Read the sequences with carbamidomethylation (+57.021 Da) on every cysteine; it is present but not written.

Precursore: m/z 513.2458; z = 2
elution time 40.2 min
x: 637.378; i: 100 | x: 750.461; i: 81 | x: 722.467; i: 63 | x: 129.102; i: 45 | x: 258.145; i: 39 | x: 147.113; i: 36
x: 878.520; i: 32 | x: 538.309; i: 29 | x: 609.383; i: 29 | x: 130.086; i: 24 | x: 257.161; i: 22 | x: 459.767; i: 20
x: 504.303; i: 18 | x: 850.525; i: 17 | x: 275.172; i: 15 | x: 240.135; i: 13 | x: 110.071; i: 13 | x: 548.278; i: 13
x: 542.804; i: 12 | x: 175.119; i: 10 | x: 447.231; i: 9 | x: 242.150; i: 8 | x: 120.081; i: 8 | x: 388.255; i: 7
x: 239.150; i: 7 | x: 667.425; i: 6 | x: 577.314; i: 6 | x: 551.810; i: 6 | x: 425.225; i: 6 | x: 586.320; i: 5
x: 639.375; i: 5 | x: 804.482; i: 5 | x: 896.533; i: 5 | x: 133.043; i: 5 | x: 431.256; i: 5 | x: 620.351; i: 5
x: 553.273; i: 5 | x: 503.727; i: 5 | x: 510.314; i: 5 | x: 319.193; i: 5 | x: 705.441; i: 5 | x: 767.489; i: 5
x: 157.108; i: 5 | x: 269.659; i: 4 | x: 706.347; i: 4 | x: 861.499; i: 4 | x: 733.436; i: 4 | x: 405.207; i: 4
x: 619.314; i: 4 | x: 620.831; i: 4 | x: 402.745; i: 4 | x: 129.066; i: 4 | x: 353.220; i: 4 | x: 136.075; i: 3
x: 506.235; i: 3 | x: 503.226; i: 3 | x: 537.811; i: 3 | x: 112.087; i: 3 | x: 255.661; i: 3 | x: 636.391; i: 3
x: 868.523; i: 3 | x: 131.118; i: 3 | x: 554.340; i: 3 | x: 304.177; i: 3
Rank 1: MNNITYNR (high)
Error: +1.0 ppm
Bonds covered: 2 of 7
Protein: Large ribosomal subunit protein bL20 (rplT, A0A857DGT7)
Residues: 71-78
Measured neutral mass: 1024.477 Da
What each peak is: 175.119 -> y1, 553.273 -> y4, 157.108 -> y1-H2O, 136.075 -> imm. Y, 112.087 -> imm. R-NH3
Probably co-isolated: RPNGLVIQK, 2+, precursor 512.82. Ions: 147.113 -> y1, 275.172 -> y2, 388.255 -> y3, 425.225 -> b4, 538.309 -> b5, 637.378 -> b6, 750.461 -> b7, 868.523 -> y8, 878.520 -> b8

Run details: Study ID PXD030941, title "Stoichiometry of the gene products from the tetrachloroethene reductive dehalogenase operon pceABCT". The sample originates from Dehalobacter restrictus. Protein digestion was performed with trypsin. Acquisition: HCD on Orbitrap Exploris 480.